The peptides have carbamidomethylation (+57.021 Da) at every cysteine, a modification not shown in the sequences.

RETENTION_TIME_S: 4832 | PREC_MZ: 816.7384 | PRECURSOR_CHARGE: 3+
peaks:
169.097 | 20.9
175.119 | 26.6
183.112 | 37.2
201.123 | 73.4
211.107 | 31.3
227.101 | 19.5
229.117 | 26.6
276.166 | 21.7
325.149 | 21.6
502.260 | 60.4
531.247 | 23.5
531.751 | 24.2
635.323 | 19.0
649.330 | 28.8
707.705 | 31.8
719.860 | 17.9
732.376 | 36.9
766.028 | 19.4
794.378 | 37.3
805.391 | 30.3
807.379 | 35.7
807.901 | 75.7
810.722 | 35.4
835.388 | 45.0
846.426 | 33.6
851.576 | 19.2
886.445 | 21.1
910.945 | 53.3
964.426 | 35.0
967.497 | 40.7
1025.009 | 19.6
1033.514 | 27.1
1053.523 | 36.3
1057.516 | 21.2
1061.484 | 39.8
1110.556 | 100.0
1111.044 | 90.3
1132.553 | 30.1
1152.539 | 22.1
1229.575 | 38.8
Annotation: 732.38 y_12++, 846.43 y_14++, 910.95 y_15++, 967.50 y_16++, 1025.01 y_17++, 1053.52 y_18++, 1110.56 y_19++, 229.12 b_2, 211.11 b_2-H2O, 325.15 b_3-H2O, 201.12 a_2, 810.72 precursor-H2O+++
Plausible peptides:
1) EVNGDIELDNSREFLRGEVEK (prob. 90%)
Elemental formula: C103H166N30O39
Mass error: +0.2 ppm
Intensity explained: 36%
Cleavages seen: 7 of 20
Protein match: Ion channel associated enzyme (BATR1942_20010, A0ABM5M4F4)
Position in protein: 91-111
Measured neutral mass: 2447.193 Da

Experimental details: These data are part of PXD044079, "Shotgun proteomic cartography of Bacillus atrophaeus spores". Sample organism: Bacillus atrophaeus ATCC 9372. Conditions of this sample: strain: ATCC 9372; material: spores; extract: SDS-PAGE single band, trypsin digest. Digestion was done with trypsin. Mass spectrometer used: Q Exactive HF.